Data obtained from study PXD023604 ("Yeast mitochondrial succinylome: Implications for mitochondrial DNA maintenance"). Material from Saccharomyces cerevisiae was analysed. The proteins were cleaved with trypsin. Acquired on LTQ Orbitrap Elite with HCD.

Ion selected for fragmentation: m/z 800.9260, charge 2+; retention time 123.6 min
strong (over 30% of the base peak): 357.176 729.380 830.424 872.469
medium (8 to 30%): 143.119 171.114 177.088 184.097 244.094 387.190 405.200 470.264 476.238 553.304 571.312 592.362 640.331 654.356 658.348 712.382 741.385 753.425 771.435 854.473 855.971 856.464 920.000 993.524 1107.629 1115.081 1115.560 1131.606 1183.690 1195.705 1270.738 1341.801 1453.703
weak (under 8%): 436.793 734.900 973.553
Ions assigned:
177.088: y2
405.200: y3
476.238: y4
729.380: y7
830.424: y8
1131.606: y11
244.094: b2
357.176: b3
470.264: b4
571.312: b5
658.348: b6
771.435: b7
872.469: b8
387.190: y3-H2O
734.900: y14-H2O^2+
553.304: b5-H2O
640.331: b6-H2O
753.425: b7-H2O
854.473: b8-H2O
143.119: internal VA-CO
171.114: internal VA
Candidate peptides:
1. NELITSLTPGVAK[Succinyl]SA 0.90
Mass error: +1.2 ppm | Explained intensity: 64% | Cleavages seen: 10 of 14 | Observed mass: 1599.837 Da | Residues whose order the peaks leave open: N1-E2, P9-V11, S14-A15